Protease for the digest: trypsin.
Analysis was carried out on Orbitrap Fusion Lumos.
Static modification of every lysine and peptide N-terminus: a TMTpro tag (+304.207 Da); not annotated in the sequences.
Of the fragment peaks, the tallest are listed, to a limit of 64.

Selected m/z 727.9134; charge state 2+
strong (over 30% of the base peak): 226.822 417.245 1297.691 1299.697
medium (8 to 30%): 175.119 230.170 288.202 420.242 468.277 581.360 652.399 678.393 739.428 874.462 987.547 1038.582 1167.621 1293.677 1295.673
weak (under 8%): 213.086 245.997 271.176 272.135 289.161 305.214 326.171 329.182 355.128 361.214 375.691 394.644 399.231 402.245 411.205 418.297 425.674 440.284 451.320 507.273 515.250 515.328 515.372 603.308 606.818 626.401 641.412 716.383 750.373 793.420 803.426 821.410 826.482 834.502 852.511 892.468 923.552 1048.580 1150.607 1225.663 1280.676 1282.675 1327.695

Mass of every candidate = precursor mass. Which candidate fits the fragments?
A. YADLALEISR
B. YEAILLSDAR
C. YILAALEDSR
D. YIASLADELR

Chosen: D (YIASLADELR). Matches among the b and y ions: 3 for A, 3 for B, 5 for C and 15 for D.

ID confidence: firm, 99%
Peak identities: 175.119 is y1 | 288.202 is y2 | 417.245 is y3 | 603.308 is y5 | 803.426 is y7 | 874.462 is y8 | 987.547 is y9 | 468.277 is b1 | 581.360 is b2 | 652.399 is b3 | 739.428 is b4 | 852.511 is b5 | 923.552 is b6 | 1038.582 is b7 | 1167.621 is b8 | 271.176 is y2-NH3 | 399.231 is y3-H2O | 515.250 is y4-NH3 | 834.502 is b5-H2O | 440.284 is a1 | 305.214 is cleaved tag